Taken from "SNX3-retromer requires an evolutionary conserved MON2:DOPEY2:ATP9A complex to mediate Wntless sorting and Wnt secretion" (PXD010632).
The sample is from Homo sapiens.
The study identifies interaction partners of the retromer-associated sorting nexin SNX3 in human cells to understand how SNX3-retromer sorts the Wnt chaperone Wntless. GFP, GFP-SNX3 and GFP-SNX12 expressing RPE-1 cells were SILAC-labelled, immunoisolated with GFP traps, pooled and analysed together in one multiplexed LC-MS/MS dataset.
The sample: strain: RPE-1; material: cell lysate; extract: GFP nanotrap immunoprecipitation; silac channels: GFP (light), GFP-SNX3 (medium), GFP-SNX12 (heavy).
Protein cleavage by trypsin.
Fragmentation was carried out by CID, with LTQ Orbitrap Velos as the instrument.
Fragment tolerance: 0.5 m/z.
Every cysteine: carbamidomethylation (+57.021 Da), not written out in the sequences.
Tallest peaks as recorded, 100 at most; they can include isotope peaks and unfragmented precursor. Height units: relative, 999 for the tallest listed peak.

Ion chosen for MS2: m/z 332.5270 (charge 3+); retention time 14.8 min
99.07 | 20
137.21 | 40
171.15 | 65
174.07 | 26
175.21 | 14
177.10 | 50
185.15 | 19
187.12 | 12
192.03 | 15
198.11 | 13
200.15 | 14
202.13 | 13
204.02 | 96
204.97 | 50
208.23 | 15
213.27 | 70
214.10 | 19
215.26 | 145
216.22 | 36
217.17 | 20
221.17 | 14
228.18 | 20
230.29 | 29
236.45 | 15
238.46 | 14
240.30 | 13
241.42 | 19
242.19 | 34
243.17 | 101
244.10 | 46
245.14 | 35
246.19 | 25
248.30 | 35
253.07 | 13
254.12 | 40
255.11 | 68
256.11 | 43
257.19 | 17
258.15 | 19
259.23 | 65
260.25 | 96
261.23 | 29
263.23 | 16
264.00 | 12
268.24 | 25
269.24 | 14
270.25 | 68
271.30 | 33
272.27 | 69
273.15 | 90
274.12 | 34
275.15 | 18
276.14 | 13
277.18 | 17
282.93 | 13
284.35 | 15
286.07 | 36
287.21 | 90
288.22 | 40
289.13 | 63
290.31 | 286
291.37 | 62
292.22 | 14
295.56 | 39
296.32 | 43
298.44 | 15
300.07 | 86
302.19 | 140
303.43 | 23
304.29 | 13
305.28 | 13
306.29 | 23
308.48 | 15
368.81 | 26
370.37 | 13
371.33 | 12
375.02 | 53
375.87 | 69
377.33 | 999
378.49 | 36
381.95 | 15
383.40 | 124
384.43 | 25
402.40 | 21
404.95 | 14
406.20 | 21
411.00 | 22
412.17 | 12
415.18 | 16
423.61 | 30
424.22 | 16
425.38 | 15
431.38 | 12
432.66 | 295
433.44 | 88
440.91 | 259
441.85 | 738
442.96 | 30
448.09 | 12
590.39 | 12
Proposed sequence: IEYAK[Label:13C(6)15N(2)]PTR[Label:13C(6)15N(4)] (0.99)
Chemical formula: C32[13C]12H72N6[15N]6O13 | Monoisotopic mass: 994.5566 Da | Matched intensity: 37% | Backbone bonds with an ion: 4 of 7 | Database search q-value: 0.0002 | Protein: Heterogeneous nuclear ribonucleoprotein L (HNRNPL, P14866) | Position in protein: 265-272 | Precursor neutral mass: 994.559 Da
Peak identities:
a2: 215.26
b2: 243.17
y4++: 260.25
y6++: 377.33
y3: 383.40
y3 iso1: 384.43
y7++: 441.85